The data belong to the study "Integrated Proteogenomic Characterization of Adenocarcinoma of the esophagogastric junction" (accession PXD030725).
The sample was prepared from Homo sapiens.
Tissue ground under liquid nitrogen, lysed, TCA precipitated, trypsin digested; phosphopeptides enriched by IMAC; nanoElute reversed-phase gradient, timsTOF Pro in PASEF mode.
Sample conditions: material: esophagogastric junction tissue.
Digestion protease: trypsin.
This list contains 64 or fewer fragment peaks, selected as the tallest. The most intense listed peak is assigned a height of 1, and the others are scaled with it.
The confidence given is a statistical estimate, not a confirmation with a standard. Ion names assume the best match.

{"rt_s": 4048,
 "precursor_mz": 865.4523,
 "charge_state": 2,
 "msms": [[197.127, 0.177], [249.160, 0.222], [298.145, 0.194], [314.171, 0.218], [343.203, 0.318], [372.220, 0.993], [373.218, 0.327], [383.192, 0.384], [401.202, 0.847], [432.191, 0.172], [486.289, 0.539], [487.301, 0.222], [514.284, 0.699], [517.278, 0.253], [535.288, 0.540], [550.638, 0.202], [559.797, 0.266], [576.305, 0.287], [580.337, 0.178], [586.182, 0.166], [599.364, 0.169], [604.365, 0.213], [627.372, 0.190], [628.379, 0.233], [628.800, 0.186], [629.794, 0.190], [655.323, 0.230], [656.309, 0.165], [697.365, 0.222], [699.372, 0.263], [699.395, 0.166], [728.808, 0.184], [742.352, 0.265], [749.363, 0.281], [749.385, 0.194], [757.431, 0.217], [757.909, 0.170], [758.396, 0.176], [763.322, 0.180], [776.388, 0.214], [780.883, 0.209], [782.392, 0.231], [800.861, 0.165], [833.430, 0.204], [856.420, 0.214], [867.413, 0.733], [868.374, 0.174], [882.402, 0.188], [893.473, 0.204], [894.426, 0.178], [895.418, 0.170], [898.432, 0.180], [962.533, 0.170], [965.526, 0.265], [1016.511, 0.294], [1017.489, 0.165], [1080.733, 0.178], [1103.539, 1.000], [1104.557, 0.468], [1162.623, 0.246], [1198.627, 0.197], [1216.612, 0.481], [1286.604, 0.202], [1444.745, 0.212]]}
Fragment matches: -
Leading candidate: unknown
Precursor neutral mass: 1728.890 Da